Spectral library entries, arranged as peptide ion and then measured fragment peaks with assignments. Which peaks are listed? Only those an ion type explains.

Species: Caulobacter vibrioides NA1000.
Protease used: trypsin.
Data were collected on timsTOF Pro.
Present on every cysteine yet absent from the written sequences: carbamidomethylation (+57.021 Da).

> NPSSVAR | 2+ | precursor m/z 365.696
229.127	3	y2-17
246.154	11	y2
282.108	11	b3-17
308.673	3	y6^2+
345.227	28	y3
414.248	8	y4-18
432.256	22	y4
502.266	6	y5-17
519.289	100	y5
616.346	12	y6
Reliability: firm, 99%

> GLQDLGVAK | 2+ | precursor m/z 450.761
218.148	12	y2
286.140	16	DLG internal
317.219	10	y3
374.241	67	y4
396.189	10	b4-18
397.173	22	b4-17
414.201	22	b4
487.326	50	y5
566.301	11	b6-18
602.350	79	y6
712.397	29	y7-18
713.386	62	y7-17
730.411	100	y7
Reliability: firm, 99%

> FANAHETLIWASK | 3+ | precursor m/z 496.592
216.133	8	y2-18
300.169	14	IW internal
305.182	32	y3
323.148	8	NAH internal
333.155	11	b3
457.264	10	ETLI internal
491.260	85	y4
542.796	42	y9^2+
578.311	10	y10^2+
604.347	29	y5
717.427	11	y6
754.312	10	b7-17
771.349	10	b7
818.478	28	y7
866.408	12	b8-18
884.431	7	b8
947.521	22	y8
1340.696	100	y12
Reliability: firm, 99%